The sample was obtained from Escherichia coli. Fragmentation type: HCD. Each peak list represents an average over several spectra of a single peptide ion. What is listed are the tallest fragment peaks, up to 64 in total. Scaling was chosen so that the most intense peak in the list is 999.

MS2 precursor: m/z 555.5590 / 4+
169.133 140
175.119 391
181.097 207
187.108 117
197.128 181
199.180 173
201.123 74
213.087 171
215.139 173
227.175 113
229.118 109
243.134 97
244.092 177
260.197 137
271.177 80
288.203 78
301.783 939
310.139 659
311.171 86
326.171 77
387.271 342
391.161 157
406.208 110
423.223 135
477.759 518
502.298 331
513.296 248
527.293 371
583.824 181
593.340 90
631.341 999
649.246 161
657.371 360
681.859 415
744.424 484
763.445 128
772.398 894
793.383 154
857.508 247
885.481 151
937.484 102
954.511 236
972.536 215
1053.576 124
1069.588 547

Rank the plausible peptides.
RRAEAEALGVPPDLIEDVLR
Posterior probability: 99%
Lower-ranked matches: none

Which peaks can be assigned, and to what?
m/z 175.119: y1+
m/z 288.203: y2+
m/z 387.271: y3+
m/z 502.298: y4+
m/z 631.341: y5+
m/z 744.424: y6+
m/z 857.508: y7+
m/z 972.536: y8+
m/z 1069.588: y9+
m/z 583.824: y10++
m/z 954.511: b9+
m/z 477.759: b9++
m/z 1053.576: b10+
m/z 527.293: b10++
m/z 681.859: b13++
m/z 271.177: y2-NH3+
m/z 937.484: b9-NH3+
m/z 169.133: int. VP-CO
m/z 197.128: int. VP
m/z 199.180: int. LI-CO
m/z 201.123: int. DL-CO
m/z 213.087: int. PD
m/z 215.139: int. IE-CO
m/z 227.175: int. LI
m/z 229.118: int. DL
m/z 243.134: int. IE
m/z 310.139: int. PPD
m/z 326.171: int. PDL
m/z 423.223: int. PPDL